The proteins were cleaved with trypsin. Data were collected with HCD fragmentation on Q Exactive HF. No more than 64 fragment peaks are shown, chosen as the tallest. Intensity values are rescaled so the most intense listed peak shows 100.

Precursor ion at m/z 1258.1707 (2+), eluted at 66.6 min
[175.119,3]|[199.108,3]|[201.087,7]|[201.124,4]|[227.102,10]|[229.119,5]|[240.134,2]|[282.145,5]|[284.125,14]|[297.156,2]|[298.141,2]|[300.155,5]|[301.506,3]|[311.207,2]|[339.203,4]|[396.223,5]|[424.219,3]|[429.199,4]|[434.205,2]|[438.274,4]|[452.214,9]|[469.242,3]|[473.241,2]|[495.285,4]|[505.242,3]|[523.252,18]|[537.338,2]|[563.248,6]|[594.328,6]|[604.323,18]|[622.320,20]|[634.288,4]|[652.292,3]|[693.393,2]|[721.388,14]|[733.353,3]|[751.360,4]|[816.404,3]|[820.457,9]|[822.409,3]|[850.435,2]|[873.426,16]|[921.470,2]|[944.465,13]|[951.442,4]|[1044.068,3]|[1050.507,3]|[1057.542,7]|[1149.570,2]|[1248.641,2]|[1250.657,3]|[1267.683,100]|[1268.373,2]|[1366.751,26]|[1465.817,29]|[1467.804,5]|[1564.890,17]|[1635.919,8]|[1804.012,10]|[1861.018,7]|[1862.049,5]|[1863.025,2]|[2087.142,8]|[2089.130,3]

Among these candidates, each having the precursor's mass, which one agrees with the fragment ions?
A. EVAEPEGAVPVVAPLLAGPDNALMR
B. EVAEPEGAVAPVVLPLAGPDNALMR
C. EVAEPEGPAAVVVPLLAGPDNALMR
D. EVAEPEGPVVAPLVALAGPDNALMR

C

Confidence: 99%
Ions assigned: {"y1": 175.119, "int(EP-CO)": 199.108, "int(AE)": 201.087, "a2": 201.124, "int(EP)": 227.102, "b2": 229.119, "int(PAA)": 240.134, "b3-H2O": 282.145, "int(PEG)": 284.125, "int(GPAA)": 297.156, "int(AEP)": 298.141, "b3": 300.155, "int(PAAV)": 339.203, "b4": 429.199, "int(PAAVV)": 438.274, "int(PEGPA)": 452.214, "int(PEGPAA)": 523.252, "int(PAAVVV)": 537.338, "y5": 604.323, "y7": 816.404, "y8": 873.426, "y9": 944.465, "b10": 951.442, "y21^2+": 1044.068, "b11": 1050.507, "y10": 1057.542, "b12": 1149.570, "b13": 1248.641, "y12-NH3": 1250.657, "y12": 1267.683, "y13": 1366.751, "y14": 1465.817, "y15": 1564.890, "y16": 1635.919, "y18": 1804.012, "y19": 1861.018, "y21": 2087.142}